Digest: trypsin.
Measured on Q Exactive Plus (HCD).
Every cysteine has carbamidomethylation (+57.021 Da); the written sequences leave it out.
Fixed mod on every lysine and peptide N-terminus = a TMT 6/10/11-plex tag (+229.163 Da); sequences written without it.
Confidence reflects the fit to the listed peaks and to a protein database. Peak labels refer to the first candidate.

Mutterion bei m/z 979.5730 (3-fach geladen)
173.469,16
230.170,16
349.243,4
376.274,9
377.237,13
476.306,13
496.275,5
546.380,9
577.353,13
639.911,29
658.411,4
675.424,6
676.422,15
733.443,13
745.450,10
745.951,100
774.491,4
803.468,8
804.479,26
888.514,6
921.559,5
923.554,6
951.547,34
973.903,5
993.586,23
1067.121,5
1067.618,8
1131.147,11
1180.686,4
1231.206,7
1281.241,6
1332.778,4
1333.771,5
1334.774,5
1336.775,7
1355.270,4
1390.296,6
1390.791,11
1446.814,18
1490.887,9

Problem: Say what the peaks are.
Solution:
m/z 230.170: whole tag
m/z 349.243: a1
m/z 376.274: y1
m/z 377.237: b1
m/z 476.306: b2
m/z 496.275: PIGID internal
m/z 546.380: y3
m/z 577.353: b3
m/z 639.911: y7^2
m/z 658.411: b4-H2O
m/z 675.424: y4
m/z 676.422: b4
m/z 733.443: b5
m/z 745.951: y9^2
m/z 774.491: y5
m/z 803.468: y10^2
m/z 804.479: b6
m/z 888.514: y12^2
m/z 921.559: y6
m/z 923.554: a7
m/z 951.547: b7
m/z 973.903: p-NH3^3
m/z 993.586: y14^2
m/z 1067.121: y15^2
m/z 1067.618: y15^2 M+1
m/z 1131.147: y17^2
m/z 1180.686: y18^2
m/z 1231.206: y19^2
m/z 1446.814: b12
m/z 1490.887: y9

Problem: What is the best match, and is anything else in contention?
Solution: FVTVGAFPIGIDPDKFVEGLK, 99%